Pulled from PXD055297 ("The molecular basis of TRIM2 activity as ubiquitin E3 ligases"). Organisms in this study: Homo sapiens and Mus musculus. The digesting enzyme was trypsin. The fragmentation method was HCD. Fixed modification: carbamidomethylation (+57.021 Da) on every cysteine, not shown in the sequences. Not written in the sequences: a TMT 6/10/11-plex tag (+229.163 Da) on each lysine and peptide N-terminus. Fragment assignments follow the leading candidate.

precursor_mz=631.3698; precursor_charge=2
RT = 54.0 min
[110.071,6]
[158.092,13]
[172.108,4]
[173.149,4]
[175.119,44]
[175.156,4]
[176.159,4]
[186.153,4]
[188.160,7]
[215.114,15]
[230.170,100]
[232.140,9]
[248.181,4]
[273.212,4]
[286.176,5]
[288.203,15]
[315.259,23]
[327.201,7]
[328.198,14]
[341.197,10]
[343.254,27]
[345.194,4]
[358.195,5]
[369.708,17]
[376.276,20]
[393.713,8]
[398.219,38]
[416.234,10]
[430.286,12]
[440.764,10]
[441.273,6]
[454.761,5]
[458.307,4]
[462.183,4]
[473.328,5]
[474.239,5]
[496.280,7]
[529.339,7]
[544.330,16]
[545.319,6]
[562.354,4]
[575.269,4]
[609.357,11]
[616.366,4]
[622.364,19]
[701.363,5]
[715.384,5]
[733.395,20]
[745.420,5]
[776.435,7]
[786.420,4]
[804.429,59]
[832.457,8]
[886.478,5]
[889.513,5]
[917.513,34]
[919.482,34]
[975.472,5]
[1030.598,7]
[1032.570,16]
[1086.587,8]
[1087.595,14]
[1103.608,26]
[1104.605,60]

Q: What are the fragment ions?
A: 230.17 = tag ion, 804.43 = b_6, 175.12 = y_1, 919.48 = y_9, 917.51 = b_7, 343.25 = b_1, 315.26 = a_1, 733.40 = b_5, 622.36 = parent-H2O++, 215.11 = y_2-NH3, 328.20 = y_3-NH3, 158.09 = y_1-NH3, 430.29 = b_2, 232.14 = y_2, 832.46 = y_8, 1030.60 = b_8, 776.44 = a_6, 286.18 = internal TAL, 715.38 = b_5-H2O, 889.51 = a_7, 745.42 = y_7, 458.31 = y_4, 786.42 = b_6-H2O

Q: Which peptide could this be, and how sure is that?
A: LSSDTALLGR [very high]

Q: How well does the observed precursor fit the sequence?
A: Using the theoretical m/z of 631.3693, one obtains an error of +0.8 ppm.

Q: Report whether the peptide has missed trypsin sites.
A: None were missed.